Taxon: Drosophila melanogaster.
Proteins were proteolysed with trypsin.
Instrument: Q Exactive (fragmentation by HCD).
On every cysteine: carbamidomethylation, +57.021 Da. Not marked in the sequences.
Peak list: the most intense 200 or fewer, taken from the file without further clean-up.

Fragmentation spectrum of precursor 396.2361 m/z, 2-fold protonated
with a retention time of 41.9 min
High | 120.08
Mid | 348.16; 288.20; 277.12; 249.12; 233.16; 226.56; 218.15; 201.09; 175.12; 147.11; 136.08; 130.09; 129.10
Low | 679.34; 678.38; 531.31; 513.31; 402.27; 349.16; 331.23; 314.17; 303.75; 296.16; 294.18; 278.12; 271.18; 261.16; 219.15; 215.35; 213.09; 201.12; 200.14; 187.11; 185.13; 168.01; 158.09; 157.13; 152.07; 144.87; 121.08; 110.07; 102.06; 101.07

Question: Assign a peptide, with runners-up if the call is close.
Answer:
  LFEAIAK: 99%

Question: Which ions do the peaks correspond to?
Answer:
  147.11 y(1)+
  218.15 y(2)+
  331.23 y(3)+
  402.27 y(4)+
  531.31 y(5)+
  678.38 y(6)+
  261.16 b(2)+
  129.10 y(1)-H2O+
  130.09 y(1)-NH3+
  200.14 y(2)-H2O+
  201.12 y(2)-NH3+
  513.31 y(5)-H2O+
  233.16 a(2)+
  157.13 internal AI-CO
  185.13 internal AI
  201.09 internal EA
  249.12 internal FE-CO
  277.12 internal FE
  296.16 internal EAI-H2O
  314.17 internal EAI
  348.16 internal FEA
  102.06 imm. E
  120.08 imm. F
  121.08 imm. F iso1
  219.15 y(2)+ iso1
  278.12 internal FE iso1
  349.16 internal FEA iso1

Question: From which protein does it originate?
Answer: Aminopeptidase (CG5839, Q8MRN5), residues 481 to 487.